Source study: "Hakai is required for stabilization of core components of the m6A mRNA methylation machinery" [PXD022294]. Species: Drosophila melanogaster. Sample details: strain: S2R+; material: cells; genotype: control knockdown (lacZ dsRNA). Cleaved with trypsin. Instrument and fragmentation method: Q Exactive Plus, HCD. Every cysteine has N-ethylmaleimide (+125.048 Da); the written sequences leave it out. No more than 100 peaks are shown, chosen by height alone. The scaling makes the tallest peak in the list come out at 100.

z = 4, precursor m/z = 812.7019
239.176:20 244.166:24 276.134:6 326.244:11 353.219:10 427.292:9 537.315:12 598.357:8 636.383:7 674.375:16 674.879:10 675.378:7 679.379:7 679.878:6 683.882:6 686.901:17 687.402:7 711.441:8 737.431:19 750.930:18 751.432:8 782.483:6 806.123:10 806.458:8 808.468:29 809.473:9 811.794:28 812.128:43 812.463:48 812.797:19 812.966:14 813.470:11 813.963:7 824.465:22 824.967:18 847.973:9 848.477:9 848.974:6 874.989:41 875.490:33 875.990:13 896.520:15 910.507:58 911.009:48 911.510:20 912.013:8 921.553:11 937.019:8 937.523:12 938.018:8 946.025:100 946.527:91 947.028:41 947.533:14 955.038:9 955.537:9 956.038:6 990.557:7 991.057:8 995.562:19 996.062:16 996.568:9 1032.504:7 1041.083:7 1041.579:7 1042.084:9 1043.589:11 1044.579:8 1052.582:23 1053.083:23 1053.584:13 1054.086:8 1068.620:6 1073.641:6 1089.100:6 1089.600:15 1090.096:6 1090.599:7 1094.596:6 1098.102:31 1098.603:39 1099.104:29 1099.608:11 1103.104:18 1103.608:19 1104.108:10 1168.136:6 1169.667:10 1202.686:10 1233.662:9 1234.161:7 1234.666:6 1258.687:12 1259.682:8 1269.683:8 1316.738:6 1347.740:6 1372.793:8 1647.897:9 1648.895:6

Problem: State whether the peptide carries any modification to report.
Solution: No reportable modification.

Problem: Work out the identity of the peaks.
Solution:
y2+: 244.166
int. FQ: 276.134
b3+: 326.244
b4+: 427.292
b7+: 598.357
y12++: 686.901
y12++ M+1: 687.402
b8+: 711.441
y13++: 750.930
y13++ M+1: 751.432
b9+: 782.483
y14++: 824.465
y14++ M+1: 824.967
y15++: 874.989
y15++ M+1: 875.490
y15++ M+2: 875.990
b10+: 896.520
y16++: 910.507
y16++ M+1: 911.009
y16++ M+2: 911.510
y16++ M+3: 912.013
y17-H2O++: 937.019
y17-H2O++ M+1: 937.523
y17-H2O++ M+2: 938.018
y17++: 946.025
y17++ M+1: 946.527
y17++ M+2: 947.028
y17++ M+3: 947.533
y18++: 995.562
y18++ M+1: 996.062
y18++ M+2: 996.568
b11+: 1043.589
y19++: 1052.582
y19++ M+1: 1053.083
y19++ M+2: 1053.584
y19++ M+3: 1054.086
y9+: 1089.600
y9+ M+1: 1090.599
y20-NH3++: 1094.596
y20++: 1103.104
y20++ M+1: 1103.608
y20++ M+2: 1104.108
y21-NH3++: 1168.136
y10+: 1202.686
y22++: 1233.662
y22++ M+1: 1234.161
y22++ M+2: 1234.666
b13+: 1258.687
b13+ M+1: 1259.682
y12+: 1372.793

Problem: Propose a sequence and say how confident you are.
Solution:
- VLITGGGIANFTNVAATFQGIITALREFQPK (near certain)

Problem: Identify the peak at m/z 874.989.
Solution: At m/z 874.989: y15++, corresponding to the last 15 residues (TFQGIITALREFQPK), charge 2+.